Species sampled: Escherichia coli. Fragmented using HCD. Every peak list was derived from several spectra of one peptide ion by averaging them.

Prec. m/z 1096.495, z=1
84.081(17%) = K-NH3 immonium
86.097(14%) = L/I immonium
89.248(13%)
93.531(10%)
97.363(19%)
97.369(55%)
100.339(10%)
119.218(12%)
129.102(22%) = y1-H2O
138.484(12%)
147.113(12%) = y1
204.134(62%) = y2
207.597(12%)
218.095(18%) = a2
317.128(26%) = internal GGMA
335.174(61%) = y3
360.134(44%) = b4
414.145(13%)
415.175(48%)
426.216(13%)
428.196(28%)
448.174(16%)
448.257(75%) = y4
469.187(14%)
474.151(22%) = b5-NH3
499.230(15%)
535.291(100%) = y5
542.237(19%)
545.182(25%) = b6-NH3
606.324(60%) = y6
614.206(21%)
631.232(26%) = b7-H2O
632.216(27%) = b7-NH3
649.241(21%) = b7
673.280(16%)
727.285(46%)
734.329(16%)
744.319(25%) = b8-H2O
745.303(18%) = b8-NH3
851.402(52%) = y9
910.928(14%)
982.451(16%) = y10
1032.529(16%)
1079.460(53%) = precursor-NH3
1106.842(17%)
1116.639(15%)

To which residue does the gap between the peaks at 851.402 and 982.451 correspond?
They sit 131.049 apart, and that matches methionine (M) (residue mass 131.040).

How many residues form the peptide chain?
11 residues long.

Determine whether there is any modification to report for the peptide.
Nope.

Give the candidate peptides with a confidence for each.
NMGGMASLMGK (prob. 99%)

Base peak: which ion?
Peak m/z 535.291 -> y5: the last 5 residues (SLMGK), charge 1+.

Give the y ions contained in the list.
y1, y2, y3, y4, y5, y6, y9 and y10.